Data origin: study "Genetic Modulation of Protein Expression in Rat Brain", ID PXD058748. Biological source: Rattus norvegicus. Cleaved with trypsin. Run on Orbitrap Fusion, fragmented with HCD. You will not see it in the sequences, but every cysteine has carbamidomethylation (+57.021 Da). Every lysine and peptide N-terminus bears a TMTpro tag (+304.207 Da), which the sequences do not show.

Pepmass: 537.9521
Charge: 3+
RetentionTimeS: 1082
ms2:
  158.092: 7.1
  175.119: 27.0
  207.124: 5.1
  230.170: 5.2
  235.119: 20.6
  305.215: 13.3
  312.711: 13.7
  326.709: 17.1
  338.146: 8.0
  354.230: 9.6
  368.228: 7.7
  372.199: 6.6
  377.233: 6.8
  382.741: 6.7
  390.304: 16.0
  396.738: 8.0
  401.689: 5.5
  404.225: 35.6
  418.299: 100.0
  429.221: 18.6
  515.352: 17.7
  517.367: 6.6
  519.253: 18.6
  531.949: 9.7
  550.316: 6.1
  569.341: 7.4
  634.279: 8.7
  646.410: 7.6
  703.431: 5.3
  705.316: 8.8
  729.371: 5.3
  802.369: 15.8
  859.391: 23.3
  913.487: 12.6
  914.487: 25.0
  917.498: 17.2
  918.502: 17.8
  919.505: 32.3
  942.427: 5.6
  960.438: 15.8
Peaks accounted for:
y1: 175.119
y4: 404.225
y5: 519.253
y6: 634.279
y7: 705.316
y8: 802.369
y8++: 401.689
y9: 859.391
y10: 960.438
b1: 418.299
b2: 515.352
b3++: 326.709
b4++: 377.233
y1-NH3: 158.092
y10-H2O: 942.427
b4-H2O++: 368.228
b5-H2O++: 396.738
a1: 390.304
parent-H2O+++: 531.949
internal PH-CO: 207.124
internal PH: 235.119
tag ion: 305.215
Peptide call: LPHTGPADDGATR
How sure: very high
Mods: only the fixed ones
Matched intensity: 65%
Backbone bonds with an ion: 10 of 12
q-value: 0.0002
Neutral mass: 1610.834 Da
Order not shown by the fragments: G10-T12